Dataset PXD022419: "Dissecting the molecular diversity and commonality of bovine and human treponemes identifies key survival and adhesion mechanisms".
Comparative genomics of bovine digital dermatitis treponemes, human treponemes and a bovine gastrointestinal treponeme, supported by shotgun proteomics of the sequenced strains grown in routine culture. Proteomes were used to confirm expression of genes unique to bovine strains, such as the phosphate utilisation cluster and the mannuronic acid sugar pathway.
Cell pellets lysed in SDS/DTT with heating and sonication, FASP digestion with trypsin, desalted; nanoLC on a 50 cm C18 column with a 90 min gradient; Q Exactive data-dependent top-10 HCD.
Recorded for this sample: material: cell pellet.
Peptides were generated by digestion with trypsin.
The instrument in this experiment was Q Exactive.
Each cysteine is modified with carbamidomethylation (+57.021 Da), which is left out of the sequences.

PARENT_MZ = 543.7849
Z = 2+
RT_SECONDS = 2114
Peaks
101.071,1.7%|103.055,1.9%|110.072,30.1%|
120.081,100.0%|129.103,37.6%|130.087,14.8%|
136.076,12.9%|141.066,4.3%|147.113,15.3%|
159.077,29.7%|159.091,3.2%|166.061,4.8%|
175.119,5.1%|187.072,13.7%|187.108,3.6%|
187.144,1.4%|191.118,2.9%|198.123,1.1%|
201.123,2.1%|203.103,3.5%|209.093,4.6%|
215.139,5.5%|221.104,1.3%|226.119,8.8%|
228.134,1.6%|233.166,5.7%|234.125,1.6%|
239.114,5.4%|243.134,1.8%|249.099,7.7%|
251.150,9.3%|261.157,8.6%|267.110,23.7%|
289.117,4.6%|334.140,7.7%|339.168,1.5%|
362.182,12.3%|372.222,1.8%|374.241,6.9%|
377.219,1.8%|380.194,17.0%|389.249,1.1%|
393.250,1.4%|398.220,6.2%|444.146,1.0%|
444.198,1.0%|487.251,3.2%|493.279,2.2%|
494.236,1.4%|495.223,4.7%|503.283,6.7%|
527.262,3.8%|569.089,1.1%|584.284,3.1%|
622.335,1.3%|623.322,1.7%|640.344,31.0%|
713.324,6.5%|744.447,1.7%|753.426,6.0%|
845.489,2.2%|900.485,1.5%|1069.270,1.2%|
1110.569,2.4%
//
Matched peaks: immonium F (120.081), y1-H2O (129.103), y5 (640.344), immonium H (110.072), a2 (159.077), int. HE (267.110), int. IHE (380.194), y1 (147.113), y1-NH3 (130.087), b2 (187.072), int. IHE-H2O (362.182), int. IH (251.150), y2 (261.157), b3 (334.140), int. HE-H2O (249.099), y3 (374.241), y4 (503.283), b6 (713.324), int. FIH (398.220), y6 (753.426), int. EL-CO (215.139), int. HE-CO (239.114), int. FIHE (527.262), b5 (584.284), int. IHEL (493.279), y6++ (377.219), int. EL (243.134), y5-NH3 (623.322), int. LN (228.134), int. HELN (494.236), y5-H2O (622.335)
Proposed sequence: DAFIHELNK
Reliability: secure
Elemental formula: C49H75N13O15; Theoretical neutral mass: 1085.5506 Da; Error: +4.3 ppm; Protein: Endoribonuclease YbeY (ybeY, A0AA87TER9); Observed mass: 1085.555 Da